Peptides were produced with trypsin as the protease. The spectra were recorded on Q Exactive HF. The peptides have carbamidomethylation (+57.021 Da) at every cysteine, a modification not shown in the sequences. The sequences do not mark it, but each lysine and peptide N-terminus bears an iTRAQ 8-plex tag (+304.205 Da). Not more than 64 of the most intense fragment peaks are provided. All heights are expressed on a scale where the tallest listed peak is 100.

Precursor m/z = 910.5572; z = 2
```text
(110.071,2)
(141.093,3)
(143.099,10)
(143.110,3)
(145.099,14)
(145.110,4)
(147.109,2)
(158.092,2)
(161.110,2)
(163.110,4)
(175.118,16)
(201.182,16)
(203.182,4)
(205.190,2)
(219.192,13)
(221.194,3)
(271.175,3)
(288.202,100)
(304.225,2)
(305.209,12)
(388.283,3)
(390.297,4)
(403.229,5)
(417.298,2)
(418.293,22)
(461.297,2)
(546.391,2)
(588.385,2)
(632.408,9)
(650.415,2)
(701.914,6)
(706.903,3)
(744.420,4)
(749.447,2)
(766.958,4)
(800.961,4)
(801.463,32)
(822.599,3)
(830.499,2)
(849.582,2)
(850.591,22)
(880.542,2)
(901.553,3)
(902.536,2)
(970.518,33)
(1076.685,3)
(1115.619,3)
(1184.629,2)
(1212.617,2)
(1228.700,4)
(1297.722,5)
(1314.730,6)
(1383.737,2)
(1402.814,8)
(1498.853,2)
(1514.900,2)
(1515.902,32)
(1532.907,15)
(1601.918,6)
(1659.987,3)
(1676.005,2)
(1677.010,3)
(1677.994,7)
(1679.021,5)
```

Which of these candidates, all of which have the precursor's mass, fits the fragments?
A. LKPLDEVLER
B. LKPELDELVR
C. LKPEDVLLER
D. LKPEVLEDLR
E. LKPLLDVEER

Answer: D

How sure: near certain
Fragment ions:
y1-NH3+: 158.092
y1+: 175.118
y2-NH3+: 271.175
y2+: 288.202
cleaved tag: 305.209
a1+: 390.297
y3+: 403.229
b1+: 418.293
b5++: 588.385
y9++: 701.914
y6+: 744.420
b8++: 766.958
a2+: 822.599
b2+: 850.591
precursor-H2O++: 901.553
y8+: 970.518
b4+: 1076.685
y9+: 1402.814
b8-H2O+: 1514.900
b8-NH3+: 1515.902
b8+: 1532.907